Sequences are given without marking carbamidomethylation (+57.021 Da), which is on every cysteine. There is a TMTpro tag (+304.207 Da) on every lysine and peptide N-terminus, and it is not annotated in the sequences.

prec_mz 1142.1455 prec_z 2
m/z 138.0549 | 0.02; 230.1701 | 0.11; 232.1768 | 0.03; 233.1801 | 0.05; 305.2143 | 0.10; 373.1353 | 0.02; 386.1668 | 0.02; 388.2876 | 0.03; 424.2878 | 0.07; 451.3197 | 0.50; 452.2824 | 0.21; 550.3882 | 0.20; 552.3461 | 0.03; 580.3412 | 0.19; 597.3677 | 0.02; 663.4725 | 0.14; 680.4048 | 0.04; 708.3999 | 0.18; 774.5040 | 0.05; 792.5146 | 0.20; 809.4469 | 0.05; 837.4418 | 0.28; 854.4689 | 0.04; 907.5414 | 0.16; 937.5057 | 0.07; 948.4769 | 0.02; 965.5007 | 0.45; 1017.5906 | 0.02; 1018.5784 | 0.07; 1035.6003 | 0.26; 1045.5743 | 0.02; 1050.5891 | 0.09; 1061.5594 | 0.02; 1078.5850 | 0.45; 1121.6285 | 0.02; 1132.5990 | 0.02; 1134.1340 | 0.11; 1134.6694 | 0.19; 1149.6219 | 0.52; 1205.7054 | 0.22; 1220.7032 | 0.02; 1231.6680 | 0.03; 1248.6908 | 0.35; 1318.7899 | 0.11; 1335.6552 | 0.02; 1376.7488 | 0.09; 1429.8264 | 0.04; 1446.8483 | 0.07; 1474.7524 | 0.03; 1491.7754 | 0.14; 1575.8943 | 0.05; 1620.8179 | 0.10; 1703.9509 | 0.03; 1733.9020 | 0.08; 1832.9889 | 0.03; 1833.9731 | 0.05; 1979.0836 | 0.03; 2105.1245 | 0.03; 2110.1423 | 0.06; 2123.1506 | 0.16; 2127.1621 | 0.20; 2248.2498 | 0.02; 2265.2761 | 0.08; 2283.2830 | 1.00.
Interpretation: FQQEQLAVQDELVK
Certainty: 0.99
PTMs: only the fixed ones; Elemental formula: C90[13C]14H169N21[15N]4O31; Calculated mass: 2282.2767 Da; Mass error: -0.1 ppm; Matched intensity: 86%; Cleavages seen: 13 of 13; Protein: MICOS complex subunit Mic25 (Chchd6, D4A7N1); Protein positions: 118-131; Organism: Rattus norvegicus; Observed mass: 2282.276 Da; Residues the ladder does not order: none
Matched peaks:
m/z 138.0549 | 0.02 = unknown; 230.1701 | 0.11 = unknown; 232.1768 | 0.03 = unknown; 233.1801 | 0.05 = unknown; 305.2143 | 0.10 = cleaved tag; 373.1353 | 0.02 = int(QDE); 386.1668 | 0.02 = int(QQE); 388.2876 | 0.03 = unknown; 424.2878 | 0.07 = a1; 451.3197 | 0.50 = y1; 452.2824 | 0.21 = b1; 550.3882 | 0.20 = y2; 552.3461 | 0.03 = a2; 580.3412 | 0.19 = b2; 597.3677 | 0.02 = unknown; 663.4725 | 0.14 = y3; 680.4048 | 0.04 = a3; 708.3999 | 0.18 = b3; 774.5040 | 0.05 = y4-H2O; 792.5146 | 0.20 = y4; 809.4469 | 0.05 = a4; 837.4418 | 0.28 = b4; 854.4689 | 0.04 = unknown; 907.5414 | 0.16 = y5; 937.5057 | 0.07 = a5; 948.4769 | 0.02 = b5-NH3; 965.5007 | 0.45 = b5; 1017.5906 | 0.02 = y6-H2O; 1018.5784 | 0.07 = y6-NH3; 1035.6003 | 0.26 = y6; 1045.5743 | 0.02 = unknown; 1050.5891 | 0.09 = a6; 1061.5594 | 0.02 = b6-NH3; 1078.5850 | 0.45 = b6; 1121.6285 | 0.02 = a7; 1132.5990 | 0.02 = b7-NH3; 1134.1340 | 0.11 = unknown; 1134.6694 | 0.19 = y7; 1149.6219 | 0.52 = b7; 1205.7054 | 0.22 = y8; 1220.7032 | 0.02 = a8; 1231.6680 | 0.03 = b8-NH3; 1248.6908 | 0.35 = b8; 1318.7899 | 0.11 = y9; 1335.6552 | 0.02 = unknown; 1376.7488 | 0.09 = b9; 1429.8264 | 0.04 = y10-NH3; 1446.8483 | 0.07 = y10; 1474.7524 | 0.03 = b10-NH3; 1491.7754 | 0.14 = b10; 1575.8943 | 0.05 = y11; 1620.8179 | 0.10 = b11; 1703.9509 | 0.03 = y12; 1733.9020 | 0.08 = b12; 1832.9889 | 0.03 = unknown; 1833.9731 | 0.05 = unknown; 1979.0836 | 0.03 = unknown; 2105.1245 | 0.03 = unknown; 2110.1423 | 0.06 = unknown; 2123.1506 | 0.16 = unknown; 2127.1621 | 0.20 = unknown; 2248.2498 | 0.02 = unknown; 2265.2761 | 0.08 = unknown; 2283.2830 | 1.00 = p.

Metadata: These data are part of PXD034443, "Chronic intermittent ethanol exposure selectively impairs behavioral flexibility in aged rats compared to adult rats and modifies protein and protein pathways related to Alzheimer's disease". The biological material was derived from Rattus norvegicus. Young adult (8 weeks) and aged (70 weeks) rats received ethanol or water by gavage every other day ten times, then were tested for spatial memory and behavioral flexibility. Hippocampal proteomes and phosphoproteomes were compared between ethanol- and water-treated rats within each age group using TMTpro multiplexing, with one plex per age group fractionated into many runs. Sample details: material: hippocampus; time: young adult (8 weeks old at start); tmt mix: ethanol gavage and water gavage rats; fraction: 22. The protease here was trypsin. Source instrument: Q Exactive HF.